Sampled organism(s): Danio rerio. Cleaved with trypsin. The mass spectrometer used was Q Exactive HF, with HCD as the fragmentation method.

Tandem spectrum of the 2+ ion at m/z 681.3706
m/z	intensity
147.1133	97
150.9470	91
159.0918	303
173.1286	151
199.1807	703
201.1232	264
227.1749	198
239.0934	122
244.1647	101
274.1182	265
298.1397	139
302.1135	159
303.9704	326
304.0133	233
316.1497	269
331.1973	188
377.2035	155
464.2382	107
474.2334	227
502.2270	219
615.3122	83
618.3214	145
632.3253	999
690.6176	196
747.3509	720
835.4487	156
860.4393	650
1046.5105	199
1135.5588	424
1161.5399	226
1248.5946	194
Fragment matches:
y1 +K 147.1133
y2 +P 244.1647
y3 +S 331.1973
y7 835.4487
y10 +NGE 1135.5588
b2 +LI 227.1749
y8-17^2+ 474.2334
a2 199.1807
Best match: LINGELDYISPK
Estimated probability: 0.90
PTMs: none | Precursor mass error: +2.1 ppm | Share of listed intensity explained: 25% | Bonds covered: 5 of 11 | Protein match: Platelet-activating factor acetylhydrolase IB subunit alpha1 (pafah1b3, Q7ZTU4) | Residues: 84-95 | Taxon: Danio rerio | Observed mass: 1360.727 Da